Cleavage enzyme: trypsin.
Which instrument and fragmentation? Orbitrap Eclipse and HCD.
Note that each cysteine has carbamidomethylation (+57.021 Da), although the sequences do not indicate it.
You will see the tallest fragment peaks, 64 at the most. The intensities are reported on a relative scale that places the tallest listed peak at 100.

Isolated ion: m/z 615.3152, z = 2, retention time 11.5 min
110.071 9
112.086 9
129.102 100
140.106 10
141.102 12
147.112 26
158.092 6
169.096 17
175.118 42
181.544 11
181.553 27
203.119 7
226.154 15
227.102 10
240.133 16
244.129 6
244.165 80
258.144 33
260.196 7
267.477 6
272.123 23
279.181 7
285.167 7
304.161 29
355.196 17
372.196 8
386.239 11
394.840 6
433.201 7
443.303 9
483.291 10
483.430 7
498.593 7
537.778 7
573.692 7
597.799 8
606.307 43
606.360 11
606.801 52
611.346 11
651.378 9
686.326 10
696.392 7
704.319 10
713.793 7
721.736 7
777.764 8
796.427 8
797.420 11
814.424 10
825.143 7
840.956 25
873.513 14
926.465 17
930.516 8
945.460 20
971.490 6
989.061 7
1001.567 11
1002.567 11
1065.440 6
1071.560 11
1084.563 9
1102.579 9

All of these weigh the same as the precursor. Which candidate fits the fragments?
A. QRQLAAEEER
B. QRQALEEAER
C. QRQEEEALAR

Candidate A. Matched b and y ions stand at 8 for A, 5 for B and 3 for C.

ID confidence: 0.99
Marked peaks: 606.801 p-NH3++, 606.307 p-H2O++, 175.118 y1, 304.161 y2, 272.123 internal AAE, 945.460 y8, 926.465 b8, 797.420 b7, 704.319 y6, 112.086 immonium R-NH3, 433.201 y3, 285.167 b2, 158.092 y1-NH3